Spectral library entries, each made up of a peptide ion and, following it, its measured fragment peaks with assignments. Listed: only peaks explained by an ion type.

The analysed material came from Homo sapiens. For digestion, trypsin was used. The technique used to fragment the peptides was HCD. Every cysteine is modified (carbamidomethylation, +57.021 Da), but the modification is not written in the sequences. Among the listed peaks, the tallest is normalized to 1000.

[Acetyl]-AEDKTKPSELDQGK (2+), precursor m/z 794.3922
(114.055, 56) (b1)
(129.102, 627) (y1-H2O)
(130.086, 48) (y1-NH3)
(147.112, 49) (y1)
(186.086, 23) (int QG)
(186.123, 50) (y2-H2O)
(204.133, 173) (y2)
(212.138, 40) (int KT-H2O)
(217.081, 17) (int SE)
(227.065, 71) (int ED-H2O)
(230.150, 69) (int KT)
(243.096, 59) (b2)
(244.093, 14) (int DQ)
(244.128, 203) (int DK)
(245.076, 101) (int ED)
(301.114, 15) (int DQG)
(314.180, 237) (y3-H2O)
(315.164, 349) (y3-NH3)
(327.165, 20) (int DKT-H2O)
(332.191, 443) (y3)
(345.174, 50) (int DKT)
(355.158, 104) (int EDK-H2O)
(358.122, 55) (b3)
(358.243, 49) (int KTK)
(373.169, 62) (int EDK)
(427.215, 54) (int PSEL)
(447.218, 202) (y4)
(468.209, 71) (b4-H2O)
(473.267, 16) (int DKTK)
(474.218, 21) (int EDKT)
(486.215, 93) (b4)
(501.265, 42) (y9(2+))
(542.242, 132) (int PSELD)
(551.786, 15) (y10(2+))
(559.269, 39) (a5)
(560.302, 152) (y5)
(569.254, 191) (b5-H2O)
(587.265, 280) (b5)
(606.827, 40) (y11-H2O(2+))
(615.835, 271) (y11(2+))
(628.805, 21) (b11(2+))
(664.344, 21) (y12-H2O(2+))
(673.349, 200) (y12(2+))
(689.345, 66) (y6)
(692.829, 18) (b12(2+))
(697.345, 44) (b6-H2O)
(715.360, 215) (b6)
(721.339, 15) (b13(2+))
(729.362, 19) (y13-NH3(2+))
(729.864, 25) (y13-NH3(2+) iso1)
(737.870, 43) (y13(2+))
(776.374, 107) (y7)
(785.385, 264) (p-H2O(2+))
(855.418, 92) (y8-H2O)
(873.426, 1000) (y8)
(983.505, 46) (y9-H2O)
(984.492, 44) (y9-NH3)
(1001.519, 303) (y9)
(1028.493, 57) (b9)
(1084.560, 64) (y10-H2O)
(1085.549, 47) (y10-NH3)
(1102.571, 427) (y10)
(1238.581, 18) (b11-H2O)
(1256.600, 171) (b11)
(1345.694, 22) (y12)
(1384.642, 69) (b12)
Chance of being right: 99%

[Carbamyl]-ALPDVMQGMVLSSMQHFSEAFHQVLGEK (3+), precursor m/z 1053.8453
(228.134, 221) (b2)
(260.106, 61) (int MQ)
(312.155, 891) (int PDV)
(317.128, 80) (int MQG)
(326.171, 83) (int LPD)
(333.177, 163) (y3)
(425.243, 51) (int LPDV)
(440.216, 126) (b4)
(443.196, 253) (int PDVM)
(446.260, 304) (y4)
(539.281, 228) (b5)
(545.328, 140) (y5)
(571.256, 321) (int PDVMQ)
(628.279, 36) (int PDVMQG)
(656.362, 77) (y6-NH3)
(673.390, 136) (y6)
(764.880, 99) (y13(2+))
(810.452, 162) (y7)
(820.393, 65) (y14-NH3(2+))
(855.401, 59) (b8)
(894.431, 62) (y15(2+))
(937.955, 99) (y16(2+))
(957.518, 148) (y8)
(972.465, 189) (y17-H2O(2+))
(981.463, 295) (y17(2+))
(1028.553, 166) (y9)
(1038.002, 345) (y18(2+))
(1087.544, 249) (y19(2+))
(1088.039, 369) (y19(2+) iso1)
(1153.074, 119) (y20(2+))
(1157.585, 110) (y10)
(1173.065, 137) (y21-NH3(2+))
(1181.572, 634) (y21(2+))
(1182.073, 1000) (y21(2+) iso1)
(1236.586, 94) (y22-H2O(2+))
(1237.099, 352) (y22-NH3(2+))
(1244.626, 318) (y11)
(1245.616, 429) (y22(2+))
(1302.119, 67) (y23-H2O(2+))
(1311.128, 501) (y23(2+))
(1352.130, 53) (y24-NH3(2+))
(1360.650, 97) (y24(2+))
(1391.694, 225) (y12)
(1418.165, 71) (y25(2+))
(1466.695, 343) (y26(2+))
(1467.190, 709) (y26(2+) iso1)
(1528.751, 193) (y13)
(1961.919, 97) (y17)
Chance of being right: 99%

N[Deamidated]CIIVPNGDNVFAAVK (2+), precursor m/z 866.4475
(199.182, 19) (int II-CO)
(227.177, 33) (int II)
(248.071, 72) (a2)
(276.067, 289) (b2)
(361.157, 63) (a3)
(371.142, 12) (b3-H2O)
(372.123, 39) (b3-NH3)
(384.154, 23) (int PNGD)
(388.259, 27) (y4)
(389.152, 700) (b3)
(474.241, 23) (a4)
(485.211, 33) (b4-NH3)
(498.199, 11) (int PNGDN)
(502.238, 312) (b4)
(535.328, 53) (y5)
(566.299, 81) (y11(2+))
(573.311, 25) (a5)
(597.268, 54) (int PNGDNV)
(601.306, 39) (b5)
(615.831, 33) (y12(2+))
(748.443, 53) (y7)
(920.489, 36) (y9)
(1114.557, 44) (y11-NH3)
(1131.589, 1000) (y11)
(1230.661, 204) (y12)
(1343.745, 101) (y13)
Chance of being right: 99%

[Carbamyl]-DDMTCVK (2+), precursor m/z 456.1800
(104.053, 450) (imm M)
(129.102, 238) (y1-H2O)
(130.086, 165) (y1-NH3)
(131.045, 824) (a1)
(133.043, 45) (imm C(cam))
(147.113, 328) (y1)
(159.040, 911) (b1)
(219.080, 48) (int DM-CO)
(233.096, 26) (int MT)
(246.182, 225) (y2)
(247.075, 58) (int DM)
(262.085, 166) (int TC)
(274.067, 152) (b2)
(319.654, 24) (y5(2+))
(348.122, 25) (int DMT)
(361.153, 107) (int TCV)
(375.115, 48) (int MTC-H2O)
(388.201, 32) (y3-H2O)
(393.126, 47) (int MTC)
(406.211, 329) (y3)
(507.259, 1000) (y4)
(620.286, 48) (y5-H2O)
(638.300, 310) (y5)
(735.315, 104) (y6-H2O)
(753.330, 429) (y6)
Chance of being right: 90%

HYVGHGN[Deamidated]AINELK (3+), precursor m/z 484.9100
(110.072, 1000) (imm H)
(129.103, 293) (y1-H2O)
(130.087, 212) (y1-NH3)
(136.077, 433) (imm Y)
(147.114, 230) (y1)
(157.098, 31) (int VG)
(167.094, 29) (int GH-CO)
(195.089, 69) (int GH)
(216.099, 21) (int NE-CO)
(226.084, 67) (int NE-H2O)
(228.135, 51) (int IN)
(229.119, 100) (b4(2+))
(242.188, 30) (y2-H2O)
(244.094, 116) (int NE)
(260.198, 185) (y2)
(273.136, 182) (a2)
(297.644, 148) (b5(2+))
(301.131, 281) (b2)
(326.156, 66) (b6(2+))
(339.167, 28) (int INE-H2O)
(357.178, 54) (int INE)
(371.231, 73) (y3-H2O)
(374.665, 20) (b7-H2O(2+))
(382.189, 104) (b3-H2O)
(383.670, 170) (b7(2+))
(389.247, 54) (y3)
(410.185, 25) (b8-H2O(2+))
(419.189, 221) (b8(2+))
(428.218, 55) (int AINE)
(429.228, 54) (a4)
(457.222, 275) (b4)
(475.729, 94) (b9(2+))
(498.765, 27) (y9(2+))
(503.280, 45) (y4)
(532.752, 143) (b10(2+))
(566.290, 20) (a5)
(594.284, 45) (b5)
(597.276, 67) (b11(2+))
(616.375, 23) (y5)
(687.407, 157) (y6)
(766.336, 21) (b7)
(802.447, 22) (y7)
(837.370, 48) (b8)
(859.458, 152) (y8)
Chance of being right: 90%